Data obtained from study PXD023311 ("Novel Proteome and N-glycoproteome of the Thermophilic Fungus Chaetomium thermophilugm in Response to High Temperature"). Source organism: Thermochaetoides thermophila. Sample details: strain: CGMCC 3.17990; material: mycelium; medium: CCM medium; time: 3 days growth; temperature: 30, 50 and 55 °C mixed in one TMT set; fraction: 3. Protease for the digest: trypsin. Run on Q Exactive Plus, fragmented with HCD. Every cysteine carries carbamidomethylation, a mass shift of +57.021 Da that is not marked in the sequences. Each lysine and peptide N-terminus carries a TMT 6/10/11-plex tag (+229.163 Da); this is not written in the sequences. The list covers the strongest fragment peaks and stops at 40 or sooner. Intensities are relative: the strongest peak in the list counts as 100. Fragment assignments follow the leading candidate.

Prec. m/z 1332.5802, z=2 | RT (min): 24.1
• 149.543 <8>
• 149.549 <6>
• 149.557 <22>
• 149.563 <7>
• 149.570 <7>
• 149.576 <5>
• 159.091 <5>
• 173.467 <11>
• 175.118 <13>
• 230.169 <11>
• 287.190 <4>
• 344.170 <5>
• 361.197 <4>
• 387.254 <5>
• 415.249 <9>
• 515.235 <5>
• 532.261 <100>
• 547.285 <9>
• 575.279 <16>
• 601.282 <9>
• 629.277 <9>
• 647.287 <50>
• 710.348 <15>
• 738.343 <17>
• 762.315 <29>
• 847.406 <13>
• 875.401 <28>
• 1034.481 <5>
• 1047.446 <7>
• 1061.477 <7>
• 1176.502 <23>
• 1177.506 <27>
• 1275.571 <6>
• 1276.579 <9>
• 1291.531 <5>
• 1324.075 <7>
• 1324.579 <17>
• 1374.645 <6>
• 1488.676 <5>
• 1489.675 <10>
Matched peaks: 175.118 [y1 +R] | 361.197 [y2 +W] | 532.261 [y4 +GN] | 647.287 [y5 +N(deam)] | 762.315 [y6 +D] | 1047.446 [y9 +AVD] | 287.190 [b1 +G] | 415.249 [b2 +Q] | 575.279 [b3 +C] | 738.343 [b4 +Y] | 875.401 [b5 +H] | 1061.477 [b6 +W] | 1176.502 [b7 +D] | 1275.571 [b8 +V] | 1374.645 [b9 +V] | 1488.676 [b10 +N] | 344.170 [y2-NH3] | 515.235 [y4-NH3] | 387.254 [a2] | 547.285 [a3] | 710.348 [a4] | 847.406 [a5] | 1324.075 [precursor-NH3 2+] | 159.091 [imm(W)] | 230.169 [cleaved tag] | 1177.506 [b7 iso1] | 1276.579 [b8 iso1] | 1324.579 [precursor-NH3 2+ iso1]
Leading candidate: GQCYHWDVVNEAVDDN(deam)GNWR
How sure: good, 90%
PTMs: deamidation on N16
Elemental formula: C112[13C]4H163N32[15N]O38S
Monoisotopic mass: 2663.1662 Da
Explained intensity: 81%
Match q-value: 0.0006
Protein match: Beta-xylanase (CTHT_0050050, G0SBF1)
Residues: 140-159
Species: Chaetomium thermophilum
Neutral mass: 2663.146 Da
Order not fixed by the main ion series: A12-D14, G17-N18